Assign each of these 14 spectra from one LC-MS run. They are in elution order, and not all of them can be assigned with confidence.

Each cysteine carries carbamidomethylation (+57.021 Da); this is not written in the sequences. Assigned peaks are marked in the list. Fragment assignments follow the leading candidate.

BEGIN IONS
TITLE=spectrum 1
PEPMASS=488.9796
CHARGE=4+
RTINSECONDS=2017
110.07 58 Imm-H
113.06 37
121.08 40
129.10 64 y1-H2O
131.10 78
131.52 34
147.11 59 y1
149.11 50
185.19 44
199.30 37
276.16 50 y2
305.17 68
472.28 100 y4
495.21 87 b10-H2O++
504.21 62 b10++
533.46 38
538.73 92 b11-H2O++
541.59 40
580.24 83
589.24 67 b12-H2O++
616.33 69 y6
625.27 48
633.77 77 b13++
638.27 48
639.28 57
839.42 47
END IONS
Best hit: DTEGHGTHTASTAAGSPVEK
Probability: 0.90
Theoretical neutral mass: 1951.8872 Da | Bond coverage: 6 of 19 | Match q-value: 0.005 | Precursor neutral mass: 1951.889 Da | Residues whose order the peaks leave open: D1-A10, S11-A13, G15-S16, P17-V18

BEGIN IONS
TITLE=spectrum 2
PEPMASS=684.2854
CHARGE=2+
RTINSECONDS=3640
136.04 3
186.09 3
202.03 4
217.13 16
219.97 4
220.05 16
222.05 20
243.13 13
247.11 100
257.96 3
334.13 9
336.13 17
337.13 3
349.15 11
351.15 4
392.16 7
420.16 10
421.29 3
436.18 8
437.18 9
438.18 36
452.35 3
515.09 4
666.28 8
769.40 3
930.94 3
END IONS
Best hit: no reliable match
Precursor neutral mass: 1366.556 Da

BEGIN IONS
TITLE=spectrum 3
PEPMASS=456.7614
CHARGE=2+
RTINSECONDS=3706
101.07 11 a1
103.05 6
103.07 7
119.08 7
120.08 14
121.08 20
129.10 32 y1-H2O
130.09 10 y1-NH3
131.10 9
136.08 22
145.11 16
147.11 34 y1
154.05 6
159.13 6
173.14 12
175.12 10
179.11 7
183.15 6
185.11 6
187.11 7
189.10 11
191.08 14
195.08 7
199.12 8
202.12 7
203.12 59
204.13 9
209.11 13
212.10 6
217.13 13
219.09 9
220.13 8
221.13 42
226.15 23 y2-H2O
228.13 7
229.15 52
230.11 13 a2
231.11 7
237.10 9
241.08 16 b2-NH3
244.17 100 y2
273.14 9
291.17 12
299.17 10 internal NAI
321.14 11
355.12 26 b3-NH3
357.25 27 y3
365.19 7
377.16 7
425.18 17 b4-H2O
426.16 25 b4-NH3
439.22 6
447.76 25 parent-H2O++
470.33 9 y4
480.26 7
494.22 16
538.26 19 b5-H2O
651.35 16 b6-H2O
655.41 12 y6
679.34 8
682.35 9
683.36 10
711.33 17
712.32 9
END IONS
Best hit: QENAILPK
Probability: 0.95
Theoretical neutral mass: 911.5076 Da | Bond coverage: 5 of 7 | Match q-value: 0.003 | Precursor neutral mass: 911.508 Da | Residues whose order the peaks leave open: Q1-E2, N3-A4

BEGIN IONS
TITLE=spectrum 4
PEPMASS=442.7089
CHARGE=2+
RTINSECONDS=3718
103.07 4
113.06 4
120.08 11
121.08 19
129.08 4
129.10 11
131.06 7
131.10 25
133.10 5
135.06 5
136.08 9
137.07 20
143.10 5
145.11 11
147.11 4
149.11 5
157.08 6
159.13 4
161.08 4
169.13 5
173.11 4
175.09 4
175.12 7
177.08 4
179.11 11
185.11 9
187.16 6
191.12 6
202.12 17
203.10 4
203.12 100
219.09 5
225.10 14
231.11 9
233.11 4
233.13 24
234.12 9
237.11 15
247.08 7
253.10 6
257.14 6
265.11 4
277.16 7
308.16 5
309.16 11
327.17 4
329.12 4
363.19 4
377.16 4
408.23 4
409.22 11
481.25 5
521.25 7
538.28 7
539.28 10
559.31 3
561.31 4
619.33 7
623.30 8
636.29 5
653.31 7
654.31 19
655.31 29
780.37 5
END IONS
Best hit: no peptide assigned
Precursor neutral mass: 883.403 Da

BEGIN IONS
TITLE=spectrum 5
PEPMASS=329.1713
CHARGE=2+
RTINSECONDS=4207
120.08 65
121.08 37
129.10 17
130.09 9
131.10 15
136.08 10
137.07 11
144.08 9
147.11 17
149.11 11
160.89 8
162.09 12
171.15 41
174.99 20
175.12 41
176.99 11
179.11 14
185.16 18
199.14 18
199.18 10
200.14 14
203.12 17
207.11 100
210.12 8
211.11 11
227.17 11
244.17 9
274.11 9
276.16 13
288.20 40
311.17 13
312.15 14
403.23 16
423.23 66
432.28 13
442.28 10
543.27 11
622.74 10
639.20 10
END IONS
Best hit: unknown
Precursor neutral mass: 656.328 Da

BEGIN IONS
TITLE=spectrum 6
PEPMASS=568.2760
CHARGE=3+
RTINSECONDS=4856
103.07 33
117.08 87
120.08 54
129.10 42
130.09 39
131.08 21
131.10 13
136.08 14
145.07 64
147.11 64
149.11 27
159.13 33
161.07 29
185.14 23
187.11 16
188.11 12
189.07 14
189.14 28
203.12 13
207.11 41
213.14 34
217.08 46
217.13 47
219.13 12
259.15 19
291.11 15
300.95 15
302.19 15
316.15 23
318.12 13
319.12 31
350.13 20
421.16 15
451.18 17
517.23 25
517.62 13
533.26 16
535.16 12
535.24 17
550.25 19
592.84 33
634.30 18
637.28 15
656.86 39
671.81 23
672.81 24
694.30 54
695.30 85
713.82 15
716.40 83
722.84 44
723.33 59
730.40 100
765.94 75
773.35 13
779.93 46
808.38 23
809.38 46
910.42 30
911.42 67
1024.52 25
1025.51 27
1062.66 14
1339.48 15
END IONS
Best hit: no confident match
Precursor neutral mass: 1701.806 Da

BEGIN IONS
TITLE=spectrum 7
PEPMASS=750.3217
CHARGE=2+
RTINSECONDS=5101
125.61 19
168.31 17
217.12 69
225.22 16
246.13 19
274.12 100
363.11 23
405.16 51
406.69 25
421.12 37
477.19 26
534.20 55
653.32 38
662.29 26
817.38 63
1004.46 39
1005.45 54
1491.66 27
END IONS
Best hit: unknown
Precursor neutral mass: 1498.629 Da

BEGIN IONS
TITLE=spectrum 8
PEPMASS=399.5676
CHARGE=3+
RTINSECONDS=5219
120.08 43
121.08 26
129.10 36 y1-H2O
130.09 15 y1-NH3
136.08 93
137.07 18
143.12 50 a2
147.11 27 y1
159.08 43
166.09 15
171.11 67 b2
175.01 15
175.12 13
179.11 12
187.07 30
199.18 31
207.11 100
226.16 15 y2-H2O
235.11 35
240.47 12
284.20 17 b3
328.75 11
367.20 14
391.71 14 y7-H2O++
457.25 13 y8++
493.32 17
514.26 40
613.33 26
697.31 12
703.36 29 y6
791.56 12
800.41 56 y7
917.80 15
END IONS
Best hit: LGILPTDDKPK
Probability: 0.90
Theoretical neutral mass: 1195.6812 Da | Bond coverage: 5 of 10 | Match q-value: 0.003 | Precursor neutral mass: 1195.681 Da | Residues whose order the peaks leave open: L1-G2, T6-P10

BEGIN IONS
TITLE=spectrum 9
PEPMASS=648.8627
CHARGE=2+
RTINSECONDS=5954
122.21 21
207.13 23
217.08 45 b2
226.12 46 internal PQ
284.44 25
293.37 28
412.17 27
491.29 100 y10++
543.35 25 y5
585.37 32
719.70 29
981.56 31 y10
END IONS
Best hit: SEVPQAAAPVLSK
Probability: 0.85
Theoretical neutral mass: 1295.7085 Da | Bond coverage: 3 of 12 | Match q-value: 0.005 | Precursor neutral mass: 1295.711 Da | Residues whose order the peaks leave open: S1-E2, P4-A8, P9-K13

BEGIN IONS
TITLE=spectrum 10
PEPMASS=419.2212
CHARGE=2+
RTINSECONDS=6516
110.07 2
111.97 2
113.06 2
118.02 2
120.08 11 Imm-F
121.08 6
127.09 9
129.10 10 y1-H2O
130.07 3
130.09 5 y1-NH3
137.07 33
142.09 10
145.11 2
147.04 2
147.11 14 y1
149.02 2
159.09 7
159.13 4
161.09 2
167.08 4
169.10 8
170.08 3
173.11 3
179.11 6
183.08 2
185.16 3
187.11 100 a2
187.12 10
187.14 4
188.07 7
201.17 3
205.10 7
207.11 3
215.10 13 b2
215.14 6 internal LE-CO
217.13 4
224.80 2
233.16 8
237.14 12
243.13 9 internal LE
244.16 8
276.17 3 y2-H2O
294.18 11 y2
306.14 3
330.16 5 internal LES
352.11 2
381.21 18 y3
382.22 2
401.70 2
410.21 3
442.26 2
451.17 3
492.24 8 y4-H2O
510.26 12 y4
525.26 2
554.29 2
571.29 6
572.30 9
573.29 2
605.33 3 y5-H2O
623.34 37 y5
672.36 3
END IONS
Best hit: DVLESFK
Probability: 0.90
Theoretical neutral mass: 836.4280 Da | Bond coverage: 5 of 6 | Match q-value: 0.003 | Precursor neutral mass: 836.428 Da | Residues whose order the peaks leave open: D1-V2

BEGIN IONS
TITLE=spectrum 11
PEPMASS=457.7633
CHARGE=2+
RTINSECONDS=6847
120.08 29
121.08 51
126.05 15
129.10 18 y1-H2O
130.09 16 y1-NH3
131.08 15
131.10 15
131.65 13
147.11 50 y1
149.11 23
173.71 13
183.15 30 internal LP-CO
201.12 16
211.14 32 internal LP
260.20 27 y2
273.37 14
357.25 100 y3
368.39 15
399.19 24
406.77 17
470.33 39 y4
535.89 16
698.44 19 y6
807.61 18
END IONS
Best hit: ESDLLPIK
Probability: 0.95
Theoretical neutral mass: 913.5120 Da | Bond coverage: 5 of 7 | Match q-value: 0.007 | Precursor neutral mass: 913.512 Da | Residues whose order the peaks leave open: E1-S2, D3-L4

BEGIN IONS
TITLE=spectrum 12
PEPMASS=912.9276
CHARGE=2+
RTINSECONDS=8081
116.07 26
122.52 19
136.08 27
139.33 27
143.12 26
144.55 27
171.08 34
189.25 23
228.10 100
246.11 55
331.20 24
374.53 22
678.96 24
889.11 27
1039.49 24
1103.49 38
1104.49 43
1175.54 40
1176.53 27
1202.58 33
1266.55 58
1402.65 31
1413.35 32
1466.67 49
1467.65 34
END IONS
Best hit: unidentified
Precursor neutral mass: 1823.841 Da

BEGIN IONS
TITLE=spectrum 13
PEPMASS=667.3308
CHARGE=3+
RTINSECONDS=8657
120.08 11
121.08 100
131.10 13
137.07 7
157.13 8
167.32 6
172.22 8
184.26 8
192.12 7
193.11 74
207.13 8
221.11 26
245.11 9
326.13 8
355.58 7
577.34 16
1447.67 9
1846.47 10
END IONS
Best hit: none found
Precursor neutral mass: 1998.971 Da

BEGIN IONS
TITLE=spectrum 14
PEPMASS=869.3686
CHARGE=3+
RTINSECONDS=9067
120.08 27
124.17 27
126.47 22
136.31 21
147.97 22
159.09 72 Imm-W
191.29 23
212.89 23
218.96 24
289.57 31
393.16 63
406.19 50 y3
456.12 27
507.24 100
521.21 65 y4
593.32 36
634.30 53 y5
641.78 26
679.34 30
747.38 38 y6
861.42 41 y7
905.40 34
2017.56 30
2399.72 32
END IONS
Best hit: WEYDHAPEEGSEEWNLLDACR
Probability: 0.90
Theoretical neutral mass: 2605.0816 Da | Bond coverage: 5 of 20 | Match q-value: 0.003 | Precursor neutral mass: 2605.084 Da | Residues whose order the peaks leave open: W1-W14, A19-R21

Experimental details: The sample was sourced from Physcomitrium patens. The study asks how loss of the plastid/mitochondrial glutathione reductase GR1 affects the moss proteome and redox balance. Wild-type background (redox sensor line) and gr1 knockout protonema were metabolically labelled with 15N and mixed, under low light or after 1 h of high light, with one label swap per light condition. 15N metabolic labelling of protonema, mill homogenisation, SDS extraction, FASP tryptic digestion; nanoLC C18 50 cm gradient on Q Exactive Plus, positive mode, top-12 HCD data-dependent acquisition. Sample details: material: protonema; treatment: low light; mixed genotypes: wild type background (plastid roGFP2 sensor line) and gr1 knockout. Proteolytic enzyme: trypsin. Spectra were acquired by HCD fragmentation.